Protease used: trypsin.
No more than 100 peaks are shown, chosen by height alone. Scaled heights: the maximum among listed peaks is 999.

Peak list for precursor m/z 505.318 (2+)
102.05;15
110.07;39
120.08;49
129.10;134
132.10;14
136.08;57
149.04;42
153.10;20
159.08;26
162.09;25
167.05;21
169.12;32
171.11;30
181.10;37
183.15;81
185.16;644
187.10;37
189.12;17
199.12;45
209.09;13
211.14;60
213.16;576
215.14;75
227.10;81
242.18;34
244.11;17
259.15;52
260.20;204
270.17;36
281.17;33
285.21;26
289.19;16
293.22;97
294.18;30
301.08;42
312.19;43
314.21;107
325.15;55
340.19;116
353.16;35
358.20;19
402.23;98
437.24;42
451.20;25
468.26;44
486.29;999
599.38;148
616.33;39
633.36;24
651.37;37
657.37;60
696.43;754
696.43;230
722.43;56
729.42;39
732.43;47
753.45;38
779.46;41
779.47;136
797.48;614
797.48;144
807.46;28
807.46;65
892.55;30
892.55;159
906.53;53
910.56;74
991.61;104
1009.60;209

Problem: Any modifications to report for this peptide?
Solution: No, none.

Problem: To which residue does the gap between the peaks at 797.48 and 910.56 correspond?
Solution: The step is 113.08; leucine or isoleucine (L/I) has residue mass 113.08 and matches it.

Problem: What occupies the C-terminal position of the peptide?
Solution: The residue is lysine (K).

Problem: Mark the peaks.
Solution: 102.05 imm E | 185.16 a2 | 209.09 int PE-18 | 211.14 int PI | 213.16 b2 | 215.14 int LT | 227.10 int PE | 260.20 y2 | 294.18 int LTP-18 | 312.19 int LTP | 314.21 b3 | 340.19 int IPE | 437.24 int PIPE | 486.29 y4 | 599.38 y5 | 696.43 y6 | 732.43 b7-18 | 779.47 y7-18 | 797.48 y7 | 892.55 y8-18 | 910.56 y8

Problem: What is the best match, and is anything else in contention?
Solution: VLTPIPELK
Probability: 99%

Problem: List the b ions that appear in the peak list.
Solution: b2 and b3.

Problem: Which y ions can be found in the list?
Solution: y2, y4, y5, y6, y7 and y8.

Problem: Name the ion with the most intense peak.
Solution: Ion y4 is the peak at m/z 486.29: the last 4 residues (PELK), charge 1+.